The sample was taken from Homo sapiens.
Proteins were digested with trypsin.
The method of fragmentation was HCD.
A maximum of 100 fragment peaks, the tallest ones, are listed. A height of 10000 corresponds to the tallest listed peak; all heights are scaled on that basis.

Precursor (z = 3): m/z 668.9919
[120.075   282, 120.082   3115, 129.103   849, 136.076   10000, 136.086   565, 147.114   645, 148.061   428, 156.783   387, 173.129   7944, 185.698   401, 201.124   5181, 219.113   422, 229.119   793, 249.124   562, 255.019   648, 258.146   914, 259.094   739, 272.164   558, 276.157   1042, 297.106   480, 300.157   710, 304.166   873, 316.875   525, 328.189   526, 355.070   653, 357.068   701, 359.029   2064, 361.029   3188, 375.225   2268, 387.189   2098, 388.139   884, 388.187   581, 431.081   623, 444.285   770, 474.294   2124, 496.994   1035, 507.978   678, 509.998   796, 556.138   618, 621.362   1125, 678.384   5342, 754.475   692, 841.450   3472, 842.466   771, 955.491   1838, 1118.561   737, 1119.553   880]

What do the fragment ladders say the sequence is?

With a charge of 3+, the precursor at m/z 668.9919 amounts to 2003.954 Da as a neutral molecule.

Here is the y series, read from the C-terminus and starting from water plus a proton (19.018):
y1 147.114: +128.096 = K
y2 276.157: +129.043 = E
y3 375.225: +99.068 = V
y4 474.294: +99.069 = V
y5 621.362: +147.068 = F
y6 678.384: +57.022 = G
y7 841.450: +163.066 = Y
y8 955.491: +114.041 = N
y9 1118.561: +163.070 = Y
How far from the last y ion to MH+? 886.40 = residues left unassigned

b ladder, starting at 1.007 for a proton, read from the N-terminus:
b2 201.124: +200.117 = a gap, perhaps L/I + S, or T + V
b3 272.164: +71.040 = A
b4 387.189: +115.025 = D

Across the two ladders, b 387.189 to the complement of y 1118.561: 500.22 = residues left unassigned

These singly charged ions give only part of the sequence: <200.117>AD<500.22>YNYGFVVEK.

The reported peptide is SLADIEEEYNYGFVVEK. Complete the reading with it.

200.117 Da is SL, whose residues add up to 200.116.
500.22 Da is IEEE, whose residues add up to 500.212.
Its calculated mass is 2003.936 Da, and the precursor gives 2003.954.

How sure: 0.99
Marked peaks: 120.082 (F immonium); 129.103 (y1-H2O); 136.076 (Y immonium); 147.114 (y1); 173.129 (a2); 201.124 (b2); 229.119 (internal DI); 258.146 (y2-H2O); 259.094 (internal EE); 272.164 (b3); 276.157 (y2); 300.157 (internal LAD); 304.166 (internal GFV); 328.189 (internal VVE); 375.225 (y3); 387.189 (b4); 388.139 (internal EEE); 474.294 (y4); 621.362 (y5); 678.384 (y6); 841.450 (y7); 955.491 (y8); 1118.561 (y9)